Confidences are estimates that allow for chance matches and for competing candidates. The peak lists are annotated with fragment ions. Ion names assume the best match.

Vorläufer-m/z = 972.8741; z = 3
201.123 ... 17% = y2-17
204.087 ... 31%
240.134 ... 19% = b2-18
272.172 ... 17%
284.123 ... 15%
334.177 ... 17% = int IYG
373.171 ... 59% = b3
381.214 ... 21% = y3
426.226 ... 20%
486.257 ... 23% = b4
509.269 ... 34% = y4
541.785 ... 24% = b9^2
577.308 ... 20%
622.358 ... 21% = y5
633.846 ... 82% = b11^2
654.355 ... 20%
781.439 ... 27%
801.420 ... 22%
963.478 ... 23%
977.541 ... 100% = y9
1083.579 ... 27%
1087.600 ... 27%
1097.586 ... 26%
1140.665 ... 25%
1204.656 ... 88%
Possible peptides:
#1 (+57.02)-ISDIKPGQWIAIYGLGGLGNLALQYAK (prob. 35%)

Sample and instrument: For digestion, trypsin was used. Acquisition details: instrument Q Exactive HF, fragmentation HCD.